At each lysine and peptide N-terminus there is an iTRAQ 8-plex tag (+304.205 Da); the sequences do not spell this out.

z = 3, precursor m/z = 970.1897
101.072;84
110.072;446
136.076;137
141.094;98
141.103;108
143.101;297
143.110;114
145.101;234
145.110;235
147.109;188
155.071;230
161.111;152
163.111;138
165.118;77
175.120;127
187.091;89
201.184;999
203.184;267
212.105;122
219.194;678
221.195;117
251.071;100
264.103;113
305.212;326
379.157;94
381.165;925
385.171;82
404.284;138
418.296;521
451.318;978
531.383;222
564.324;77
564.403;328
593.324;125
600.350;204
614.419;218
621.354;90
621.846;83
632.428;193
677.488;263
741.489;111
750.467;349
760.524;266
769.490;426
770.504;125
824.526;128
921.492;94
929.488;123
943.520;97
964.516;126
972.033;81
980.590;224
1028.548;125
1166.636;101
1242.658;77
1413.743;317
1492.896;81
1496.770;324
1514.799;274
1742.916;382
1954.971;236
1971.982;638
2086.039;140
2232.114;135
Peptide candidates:
1. IITHPNFN(+0.98)GNTLDNDIM(+15.99)LIK (confidence 0.70)
2. IITHPNFNGN(+0.98)TLDNDIM(+15.99)LIK (confidence 0.25)
The peaks do not settle the modification site.
Protein: Trypsin (P00761); Location: 78-97; Organism: Sus scrofa
Assignments (first sequence):
110.072 imm(H)
212.105 internal PN
305.212 intact tag
418.296 b1
451.318 y1
531.383 b2
564.324 b7++
564.403 y2
614.419 b3-H2O
621.846 b8++
632.428 b3
677.488 y3
760.524 y4-CH4SO
769.490 b4
824.526 y4
964.516 precursor-NH3+++
980.590 b6
1413.743 b10
1496.770 b11-H2O
1514.799 b11
1742.916 b13
1954.971 b15-NH3
1971.982 b15
2232.114 b17

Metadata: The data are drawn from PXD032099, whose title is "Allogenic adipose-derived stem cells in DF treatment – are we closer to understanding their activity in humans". The sample comes from Homo sapiens. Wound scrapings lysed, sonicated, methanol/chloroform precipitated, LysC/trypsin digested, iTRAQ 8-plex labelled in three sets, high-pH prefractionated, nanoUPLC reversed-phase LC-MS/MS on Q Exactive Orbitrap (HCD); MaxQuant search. Protein digestion was performed with trypsin. Spectra from Q Exactive. Multiply charged fragments may be listed at their singly charged m/z, since the data were charge-deconvoluted.